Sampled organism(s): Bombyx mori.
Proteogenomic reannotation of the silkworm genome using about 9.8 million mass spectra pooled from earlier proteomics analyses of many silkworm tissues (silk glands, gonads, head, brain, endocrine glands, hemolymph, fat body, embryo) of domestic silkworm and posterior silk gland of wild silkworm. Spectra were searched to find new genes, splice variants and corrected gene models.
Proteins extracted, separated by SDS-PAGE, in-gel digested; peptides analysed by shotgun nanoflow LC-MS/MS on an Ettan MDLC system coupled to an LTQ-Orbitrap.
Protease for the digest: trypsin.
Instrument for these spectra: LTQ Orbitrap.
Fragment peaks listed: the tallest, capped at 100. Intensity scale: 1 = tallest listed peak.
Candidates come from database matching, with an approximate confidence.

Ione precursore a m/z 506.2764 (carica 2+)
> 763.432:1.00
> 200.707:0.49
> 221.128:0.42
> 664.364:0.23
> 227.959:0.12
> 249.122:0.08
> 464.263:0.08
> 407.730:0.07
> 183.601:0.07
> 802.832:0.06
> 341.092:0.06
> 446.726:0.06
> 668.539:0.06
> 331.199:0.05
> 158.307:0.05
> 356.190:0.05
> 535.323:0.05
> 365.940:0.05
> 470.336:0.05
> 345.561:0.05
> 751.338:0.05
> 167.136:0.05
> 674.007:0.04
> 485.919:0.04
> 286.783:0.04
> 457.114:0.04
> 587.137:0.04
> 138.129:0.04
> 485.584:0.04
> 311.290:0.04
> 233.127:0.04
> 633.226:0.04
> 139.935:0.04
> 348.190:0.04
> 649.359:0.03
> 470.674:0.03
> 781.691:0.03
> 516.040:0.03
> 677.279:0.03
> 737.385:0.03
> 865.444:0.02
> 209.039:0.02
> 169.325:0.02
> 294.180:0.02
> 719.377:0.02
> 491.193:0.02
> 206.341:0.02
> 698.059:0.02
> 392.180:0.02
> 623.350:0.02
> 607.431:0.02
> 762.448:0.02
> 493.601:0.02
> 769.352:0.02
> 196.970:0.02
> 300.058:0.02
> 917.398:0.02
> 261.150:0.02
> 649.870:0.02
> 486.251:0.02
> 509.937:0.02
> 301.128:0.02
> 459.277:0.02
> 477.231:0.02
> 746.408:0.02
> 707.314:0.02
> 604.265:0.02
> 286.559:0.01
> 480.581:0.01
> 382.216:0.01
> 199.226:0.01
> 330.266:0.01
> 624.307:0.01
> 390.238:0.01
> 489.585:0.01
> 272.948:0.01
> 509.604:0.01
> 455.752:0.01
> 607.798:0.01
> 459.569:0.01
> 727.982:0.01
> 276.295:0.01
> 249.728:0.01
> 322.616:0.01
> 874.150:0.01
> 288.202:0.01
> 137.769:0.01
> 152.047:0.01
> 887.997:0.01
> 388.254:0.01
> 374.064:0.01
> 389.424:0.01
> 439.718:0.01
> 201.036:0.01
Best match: TFVQ[+0.9840]FLQK [almost certain, 99%]
Modifications: deamidation on Q4 | Formula: C49H74N10O13 | Theoretical neutral mass: 1010.5437 Da | Error: -5.4 ppm | Intensity explained: 42% | Cleavages seen: 7 of 7 | Order not fixed by the main ion series: none
Annotation: 763.43 y6 | 221.13 a2 | 664.36 y5 | 249.12 b2 | 535.32 y4 | 348.19 b3 | 737.39 b6 | 865.44 b7 | 719.38 b6-H2O | 477.23 b4 | 746.41 y6-NH3 | 382.22 y6(2+) | 455.75 y7(2+) | 388.25 y3